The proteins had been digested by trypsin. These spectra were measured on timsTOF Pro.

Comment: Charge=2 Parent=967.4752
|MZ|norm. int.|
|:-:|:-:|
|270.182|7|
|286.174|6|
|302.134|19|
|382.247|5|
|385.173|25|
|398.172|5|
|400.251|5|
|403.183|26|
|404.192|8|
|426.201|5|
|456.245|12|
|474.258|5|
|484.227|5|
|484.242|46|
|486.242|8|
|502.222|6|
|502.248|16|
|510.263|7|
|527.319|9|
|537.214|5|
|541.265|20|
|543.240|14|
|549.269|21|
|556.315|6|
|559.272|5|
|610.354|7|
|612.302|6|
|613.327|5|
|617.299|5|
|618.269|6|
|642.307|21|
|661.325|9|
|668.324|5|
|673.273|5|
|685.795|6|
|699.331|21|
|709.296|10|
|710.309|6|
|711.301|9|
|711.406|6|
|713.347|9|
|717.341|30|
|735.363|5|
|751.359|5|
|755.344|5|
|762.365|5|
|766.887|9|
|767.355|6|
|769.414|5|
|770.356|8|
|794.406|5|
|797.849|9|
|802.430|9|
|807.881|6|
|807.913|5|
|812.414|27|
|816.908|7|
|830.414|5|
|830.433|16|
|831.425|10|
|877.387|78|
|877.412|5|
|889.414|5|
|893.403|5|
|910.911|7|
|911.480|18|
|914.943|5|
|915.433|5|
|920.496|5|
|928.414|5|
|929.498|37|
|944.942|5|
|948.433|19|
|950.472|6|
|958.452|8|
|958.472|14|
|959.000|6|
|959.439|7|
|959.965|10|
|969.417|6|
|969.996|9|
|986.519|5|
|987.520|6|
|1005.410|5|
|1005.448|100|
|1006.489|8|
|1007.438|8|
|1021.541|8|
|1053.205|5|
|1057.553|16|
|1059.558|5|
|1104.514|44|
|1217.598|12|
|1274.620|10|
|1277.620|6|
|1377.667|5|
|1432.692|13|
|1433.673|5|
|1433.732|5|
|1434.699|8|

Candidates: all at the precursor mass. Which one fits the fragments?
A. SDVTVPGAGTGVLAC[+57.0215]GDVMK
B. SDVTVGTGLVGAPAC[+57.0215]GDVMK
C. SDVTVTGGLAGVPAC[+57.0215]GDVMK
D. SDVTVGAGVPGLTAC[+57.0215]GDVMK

B
Totals of matched b and y ions: 8 for A, 19 for B, 15 for C and 8 for D.

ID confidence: 0.99
Fragment matches: internal GLV at 270.18, b3 at 302.13, b4-H2O at 385.17, b4 at 403.18, a5 at 474.26, b5-H2O at 484.24, b5 at 502.25, b6-H2O at 541.27, y5 at 549.27, b6 at 559.27, b7-H2O at 642.31, b8-H2O at 699.33, y6 at 709.30, b8 at 717.34, a9 at 802.43, b9-H2O at 812.41, y17^2+ at 816.91, b9 at 830.43, y8 at 877.39, b10-H2O at 911.48, y19-H2O^2+ at 914.94, y19-NH3^2+ at 915.43, b10 at 929.50, y9 at 948.43, parent-H2O^2+ at 958.47, b11 at 986.52, b11 13C at 987.52, y10 at 1005.45, b12 at 1057.55, y11 at 1104.51, y12 at 1217.60, y13 at 1274.62, y15 at 1432.69